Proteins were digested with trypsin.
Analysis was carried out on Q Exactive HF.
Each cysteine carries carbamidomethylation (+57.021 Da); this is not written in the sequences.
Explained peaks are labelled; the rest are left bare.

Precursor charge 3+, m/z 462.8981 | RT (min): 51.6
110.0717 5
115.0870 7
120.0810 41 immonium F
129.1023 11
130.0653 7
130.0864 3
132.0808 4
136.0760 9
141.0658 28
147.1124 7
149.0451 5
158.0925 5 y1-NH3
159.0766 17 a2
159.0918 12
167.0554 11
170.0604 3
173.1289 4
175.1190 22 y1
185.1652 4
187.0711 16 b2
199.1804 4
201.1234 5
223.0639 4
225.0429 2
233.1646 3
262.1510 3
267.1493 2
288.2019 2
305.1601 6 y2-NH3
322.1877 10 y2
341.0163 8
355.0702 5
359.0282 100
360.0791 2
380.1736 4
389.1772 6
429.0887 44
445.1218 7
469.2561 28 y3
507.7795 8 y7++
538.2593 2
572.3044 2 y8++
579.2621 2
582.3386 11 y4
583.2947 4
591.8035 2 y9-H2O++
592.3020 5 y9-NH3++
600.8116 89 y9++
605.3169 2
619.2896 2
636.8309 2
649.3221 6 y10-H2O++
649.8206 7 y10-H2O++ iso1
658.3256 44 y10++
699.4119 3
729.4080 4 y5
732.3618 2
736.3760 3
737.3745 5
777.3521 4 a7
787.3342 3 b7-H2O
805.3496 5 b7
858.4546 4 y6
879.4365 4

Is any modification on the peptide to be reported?
No, there is none to report.

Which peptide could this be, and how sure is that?
ADGEREFLFFR
Chance of being right: 0.99

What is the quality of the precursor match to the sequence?
From the calculated m/z, 462.8982, an error of -0.2 ppm follows.

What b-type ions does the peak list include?
b2 and b7.